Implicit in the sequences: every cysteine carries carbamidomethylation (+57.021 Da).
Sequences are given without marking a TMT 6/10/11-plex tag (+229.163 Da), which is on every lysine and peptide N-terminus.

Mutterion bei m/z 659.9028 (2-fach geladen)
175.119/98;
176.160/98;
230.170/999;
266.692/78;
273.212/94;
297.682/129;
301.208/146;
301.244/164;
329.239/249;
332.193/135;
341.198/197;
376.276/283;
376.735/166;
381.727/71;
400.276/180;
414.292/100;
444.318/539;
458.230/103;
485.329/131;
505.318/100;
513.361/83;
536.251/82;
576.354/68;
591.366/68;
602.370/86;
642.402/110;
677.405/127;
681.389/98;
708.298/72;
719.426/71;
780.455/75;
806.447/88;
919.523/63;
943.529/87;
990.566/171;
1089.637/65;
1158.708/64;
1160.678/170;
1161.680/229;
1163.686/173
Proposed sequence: VALETAEK
Estimated confidence: 99%
Chemical formula: C53[13C]8H105N11[15N]2O18
Monoisotopic mass: 1317.7910 Da
Precursor error: +0.1 ppm
Matched intensity: 45%
Bond coverage: 7 of 7
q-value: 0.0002
Order not shown by the fragments: none
Identified fragments: 230.17 whole tag | 376.28 y1 | 329.24 b1 | 400.28 b2 | 990.57 y7 | 301.24 a1 | 677.41 y4 | 642.40 b4 | 505.32 y2 | 806.45 y5 | 943.53 b7 | 513.36 b3 | 576.35 y3 | 919.52 y6

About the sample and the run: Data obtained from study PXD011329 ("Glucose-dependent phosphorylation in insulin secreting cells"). Source species: Rattus norvegicus. The study asks how glucose stimulation changes protein phosphorylation and kinase activity over time in insulin-secreting rat beta-cells. INS-1E cells were exposed to high glucose (16.7 mM) or kept at low glucose (2.5 mM) for 5, 30 and 60 min. Samples were TMT10plex-multiplexed, so each run holds several conditions, and both phospho-enriched and non-enriched fractions were analysed. RIPA lysis, TCEP reduction, iodoacetamide alkylation, methanol/chloroform precipitation, trypsin/LysC digestion, TMT10plex labelling and pooling, TiO2 phosphopeptide enrichment; nano RP-LC MS/MS on an LTQ Orbitrap Elite with C18 PepMap columns. Experimental condition: strain: INS-1E; material: cell lysate; medium: Krebs-Ringer bicarbonate HEPES buffer; multiplexed conditions: high glucose 16.7 mM and low glucose 2.5 mM at 5, 30 and 60 min. For digestion, trypsin was used. Analysis was carried out on LTQ Orbitrap Elite.